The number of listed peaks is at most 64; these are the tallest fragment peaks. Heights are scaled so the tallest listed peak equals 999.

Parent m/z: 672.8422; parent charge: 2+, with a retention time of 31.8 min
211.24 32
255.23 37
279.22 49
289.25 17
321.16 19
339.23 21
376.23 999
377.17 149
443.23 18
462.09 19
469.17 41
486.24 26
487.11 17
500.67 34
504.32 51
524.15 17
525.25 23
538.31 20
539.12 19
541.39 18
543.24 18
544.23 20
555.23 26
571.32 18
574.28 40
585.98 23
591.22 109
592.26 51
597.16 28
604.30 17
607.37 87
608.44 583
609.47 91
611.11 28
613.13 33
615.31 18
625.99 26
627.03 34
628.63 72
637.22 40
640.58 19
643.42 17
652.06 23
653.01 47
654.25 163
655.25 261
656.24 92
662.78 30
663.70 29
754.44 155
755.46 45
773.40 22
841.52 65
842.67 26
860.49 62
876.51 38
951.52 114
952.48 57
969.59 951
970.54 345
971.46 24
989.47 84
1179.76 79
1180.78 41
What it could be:
1. AFIHWVSQPLM[Oxidation]: 99%
Calculated monoisotopic mass: 1343.6696 Da; Mass error: +0.2 ppm; Bonds covered: 7 of 10; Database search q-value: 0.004; Source protein: Glutamine--tRNA ligase (QARS1, P47897); Taxon: Homo sapiens; Termini: one end was not made by the enzyme; Residues whose order the peaks leave open: A1-H4
Annotation: 279.22 = y2; 376.23 = y3; 377.17 = y3 isotope; 486.24 = y4-H2O; 504.32 = y4; 574.28 = y5-NH3; 591.22 = y5; 592.26 = y5 isotope; 655.25 = b5; 656.24 = b5 isotope; 754.44 = b6; 755.46 = b6 isotope; 841.52 = b7; 842.67 = b7 isotope; 876.51 = y7; 951.52 = b8-H2O; 969.59 = b8; 970.54 = b8 isotope; 1179.76 = b10; 1180.78 = b10 isotope

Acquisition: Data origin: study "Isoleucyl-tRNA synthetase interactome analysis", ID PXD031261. Organism: Homo sapiens. Sample conditions: strain: HEK293T; material: cells (anti-Flag affinity purification eluate); treatment: bait: Flag-tagged IARS1 construct; extract: anti-Flag immunoprecipitation, in-gel trypsin digest. enzyme=trypsin. Run on Orbitrap Fusion Lumos. Expect fragment mass errors of up to 0.5 m/z.